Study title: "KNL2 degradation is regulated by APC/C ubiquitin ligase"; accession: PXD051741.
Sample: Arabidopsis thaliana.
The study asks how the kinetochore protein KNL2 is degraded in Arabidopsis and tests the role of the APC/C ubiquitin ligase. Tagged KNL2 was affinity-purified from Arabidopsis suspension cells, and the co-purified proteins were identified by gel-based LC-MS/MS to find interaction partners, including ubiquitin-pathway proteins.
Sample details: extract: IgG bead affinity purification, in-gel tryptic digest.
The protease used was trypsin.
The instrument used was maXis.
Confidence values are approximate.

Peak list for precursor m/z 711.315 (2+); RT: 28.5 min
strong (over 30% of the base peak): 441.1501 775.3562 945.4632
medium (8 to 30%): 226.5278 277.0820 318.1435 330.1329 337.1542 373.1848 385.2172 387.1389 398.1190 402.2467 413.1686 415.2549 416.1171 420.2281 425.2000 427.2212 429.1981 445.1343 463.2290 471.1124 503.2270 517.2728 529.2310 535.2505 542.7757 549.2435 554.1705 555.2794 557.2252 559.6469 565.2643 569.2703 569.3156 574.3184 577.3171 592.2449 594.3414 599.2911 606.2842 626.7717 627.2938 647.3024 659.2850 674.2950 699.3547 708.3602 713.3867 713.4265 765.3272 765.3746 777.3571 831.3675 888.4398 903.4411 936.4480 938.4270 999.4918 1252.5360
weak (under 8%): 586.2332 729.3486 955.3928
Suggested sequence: AEEM[Oxidation]GIEEDNIR - 99%
Mods: oxidation on M4; Chemical formula: C56H92N16O25S; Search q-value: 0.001
Marked peaks: {"y3": 402.2467, "y4": 517.2728, "y6": 775.3562, "y7": 888.4398, "y8": 945.4632, "b3": 330.1329, "y3-NH3": 385.2172, "b4-CH4SO": 413.1686, "internal GIEE": 429.1981}